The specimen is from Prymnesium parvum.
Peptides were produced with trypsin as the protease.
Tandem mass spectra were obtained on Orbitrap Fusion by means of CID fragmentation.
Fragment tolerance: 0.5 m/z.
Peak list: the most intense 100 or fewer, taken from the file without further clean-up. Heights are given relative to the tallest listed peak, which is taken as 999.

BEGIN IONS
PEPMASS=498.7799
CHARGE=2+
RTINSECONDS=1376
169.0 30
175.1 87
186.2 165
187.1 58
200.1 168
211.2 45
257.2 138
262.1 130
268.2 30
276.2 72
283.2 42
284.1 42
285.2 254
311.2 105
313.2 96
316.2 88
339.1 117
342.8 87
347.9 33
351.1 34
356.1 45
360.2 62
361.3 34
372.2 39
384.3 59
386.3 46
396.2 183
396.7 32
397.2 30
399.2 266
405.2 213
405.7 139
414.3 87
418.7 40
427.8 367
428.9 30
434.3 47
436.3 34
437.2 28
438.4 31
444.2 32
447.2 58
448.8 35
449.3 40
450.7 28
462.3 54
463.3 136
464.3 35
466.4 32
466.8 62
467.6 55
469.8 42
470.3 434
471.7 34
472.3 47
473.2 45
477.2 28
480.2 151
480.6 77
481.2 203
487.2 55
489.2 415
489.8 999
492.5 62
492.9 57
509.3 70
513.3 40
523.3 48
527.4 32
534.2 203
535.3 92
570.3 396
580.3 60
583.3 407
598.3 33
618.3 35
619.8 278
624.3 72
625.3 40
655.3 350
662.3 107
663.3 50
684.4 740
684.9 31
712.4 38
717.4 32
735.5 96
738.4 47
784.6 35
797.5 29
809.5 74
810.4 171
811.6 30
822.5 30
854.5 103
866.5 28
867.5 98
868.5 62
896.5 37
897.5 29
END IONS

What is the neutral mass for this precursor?
From (m/z − 1.00728) × 2 we get 995.545 Da.

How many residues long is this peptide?
10 residues in total.

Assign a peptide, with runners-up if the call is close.
1) AAGLTIAHSR (prob. 99%)

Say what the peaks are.
489.8 = precursor-H2O(2+); 684.4 = y6; 470.3 = y4; 583.3 = y5; 427.8 = y8(2+); 399.2 = y3; 285.2 = a4; 396.2 = b5-H2O; 200.1 = b3; 463.3 = y9(2+); 262.1 = y2; 854.5 = y8; 735.5 = b8; 313.2 = b4; 342.8 = y6(2+); 414.3 = b5; 175.1 = y1; 509.3 = b6-H2O; 580.3 = b7-H2O; 598.3 = b7; 527.4 = b6; 717.4 = b8-H2O; 822.5 = b9; 797.5 = y7